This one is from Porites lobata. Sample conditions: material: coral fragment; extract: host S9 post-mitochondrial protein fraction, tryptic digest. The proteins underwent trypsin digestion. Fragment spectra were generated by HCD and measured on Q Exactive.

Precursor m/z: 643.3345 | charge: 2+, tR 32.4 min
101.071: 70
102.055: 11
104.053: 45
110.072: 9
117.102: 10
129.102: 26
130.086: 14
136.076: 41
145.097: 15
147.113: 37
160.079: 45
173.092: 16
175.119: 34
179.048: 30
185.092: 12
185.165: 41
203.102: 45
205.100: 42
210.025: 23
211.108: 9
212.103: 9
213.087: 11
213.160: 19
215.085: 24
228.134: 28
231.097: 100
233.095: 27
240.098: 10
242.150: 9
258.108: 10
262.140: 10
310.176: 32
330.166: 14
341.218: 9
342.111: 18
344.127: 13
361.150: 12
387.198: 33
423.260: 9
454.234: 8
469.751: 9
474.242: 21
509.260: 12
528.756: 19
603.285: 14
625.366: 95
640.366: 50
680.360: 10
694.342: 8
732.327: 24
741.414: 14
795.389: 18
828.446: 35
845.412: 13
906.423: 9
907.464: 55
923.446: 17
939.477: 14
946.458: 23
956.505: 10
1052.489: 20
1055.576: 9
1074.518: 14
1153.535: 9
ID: TEVQSTPPLADK
Estimated confidence: very strong
PTMs: none
Molecular formula: C55H92N14O21
Precursor error: -1.3 ppm
Matched intensity: 32%
Cleavages seen: 7 of 11
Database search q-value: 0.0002
Source protein: Uncharacterized protein (PLOB_00011335, A0ABN8NC29)
Ion assignments:
m/z 101.07: imm(Q)
m/z 102.06: imm(E)
m/z 129.10: y1-H2O
m/z 130.09: y1-NH3
m/z 147.11: y1
m/z 203.10: a2
m/z 213.09: b2-H2O
m/z 231.10: b2
m/z 262.14: y2
m/z 330.17: b3
m/z 469.75: y9-H2O^2
m/z 640.37: y6
m/z 741.41: y7
m/z 828.45: y8
m/z 939.48: y9-NH3
m/z 956.51: y9
m/z 1055.58: y10